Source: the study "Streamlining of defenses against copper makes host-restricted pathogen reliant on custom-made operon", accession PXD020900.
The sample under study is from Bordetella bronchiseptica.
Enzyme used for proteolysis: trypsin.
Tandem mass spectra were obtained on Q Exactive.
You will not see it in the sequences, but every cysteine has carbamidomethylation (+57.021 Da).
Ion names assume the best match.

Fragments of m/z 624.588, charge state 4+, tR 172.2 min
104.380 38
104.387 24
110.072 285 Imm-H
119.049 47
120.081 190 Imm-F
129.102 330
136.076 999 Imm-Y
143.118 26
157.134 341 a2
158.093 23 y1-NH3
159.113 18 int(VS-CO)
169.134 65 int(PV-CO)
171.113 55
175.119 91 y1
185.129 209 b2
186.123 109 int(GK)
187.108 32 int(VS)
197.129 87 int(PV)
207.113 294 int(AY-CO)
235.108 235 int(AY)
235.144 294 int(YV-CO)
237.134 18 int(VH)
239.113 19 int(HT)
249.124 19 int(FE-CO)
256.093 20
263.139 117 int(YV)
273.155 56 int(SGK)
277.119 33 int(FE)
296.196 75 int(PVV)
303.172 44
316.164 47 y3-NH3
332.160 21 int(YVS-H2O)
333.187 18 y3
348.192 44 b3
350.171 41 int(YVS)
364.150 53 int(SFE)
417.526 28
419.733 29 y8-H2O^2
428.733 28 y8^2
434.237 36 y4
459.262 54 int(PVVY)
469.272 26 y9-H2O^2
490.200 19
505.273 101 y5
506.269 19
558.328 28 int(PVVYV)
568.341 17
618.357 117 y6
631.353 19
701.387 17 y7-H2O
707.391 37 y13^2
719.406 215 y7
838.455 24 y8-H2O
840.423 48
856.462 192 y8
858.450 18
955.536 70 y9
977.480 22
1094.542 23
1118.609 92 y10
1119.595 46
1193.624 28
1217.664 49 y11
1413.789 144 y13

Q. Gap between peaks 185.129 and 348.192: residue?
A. The interval measures 163.063 and matches tyrosine (Y), residue mass 163.063.

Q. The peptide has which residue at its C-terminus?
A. That is arginine (R).

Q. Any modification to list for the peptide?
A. No, none.

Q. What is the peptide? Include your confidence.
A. LAYVSFESGKPVVYVHTLATSAR (0.99)

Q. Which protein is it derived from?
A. Tol-Pal system protein TolB (tolB, Q7WFN4), residues 223 to 245.

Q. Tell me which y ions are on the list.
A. y1, y3, y4, y5, y6, y7, y8, y9, y10, y11 and y13.